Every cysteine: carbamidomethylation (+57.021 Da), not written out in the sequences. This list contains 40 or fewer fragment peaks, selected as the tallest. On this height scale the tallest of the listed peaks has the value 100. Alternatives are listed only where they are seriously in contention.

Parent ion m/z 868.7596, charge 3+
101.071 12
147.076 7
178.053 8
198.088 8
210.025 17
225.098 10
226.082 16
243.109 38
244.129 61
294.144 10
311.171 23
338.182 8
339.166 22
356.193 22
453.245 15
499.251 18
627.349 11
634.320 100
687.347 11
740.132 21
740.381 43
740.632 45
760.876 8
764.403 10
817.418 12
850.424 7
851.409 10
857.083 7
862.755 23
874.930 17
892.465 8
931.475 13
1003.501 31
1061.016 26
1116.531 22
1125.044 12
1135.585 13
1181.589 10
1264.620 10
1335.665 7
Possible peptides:
* QNIQDGSLDLNAAESGVQHKPSAPQ 0.99
Theoretical neutral mass: 2603.2576 Da
Error: -0.2 ppm
Cleavages seen: 17 of 24
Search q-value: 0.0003
Protein match: Ras-related protein Rab-14 (RAB14, P61106)
Position in protein: 174-198
Neutral mass: 2603.257 Da
Termini: one end was not made by the enzyme
Order taken from the database: Q1-N2, G6-S7, N11-A12, S15-V17, P21-A23
Fragment annotation:
y2 244.129
b2 243.109
y20^2 1003.501
y21^2 1061.016
prec-H2O^3 862.755
y22-NH3^2 1116.531
b3 356.193
b3-NH3 339.166
y5 499.251
y17^2 874.930
b2-NH3 226.082
y11 1135.585
y18^2 931.475
y22^2 1125.044
a1 101.071
y16^2 817.418
y6 627.349
y7 764.403
y23^2 1181.589
b2-H2O 225.098
y12 1264.620
y15^2 760.876
b3-H2O 338.182
y8 892.465
y13 1335.665
y1 147.076

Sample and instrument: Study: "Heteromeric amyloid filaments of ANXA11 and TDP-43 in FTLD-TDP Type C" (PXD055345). The sample was prepared from Homo sapiens. The sample: material: prefrontal cortex, sarkosyl-insoluble filament extract; clinical group: FTLD-TDP type C; extract: sarkosyl-insoluble, chymotrypsin digest; fraction: 3. The proteins underwent chymotrypsin digestion. Data were collected with HCD fragmentation on Q Exactive Plus.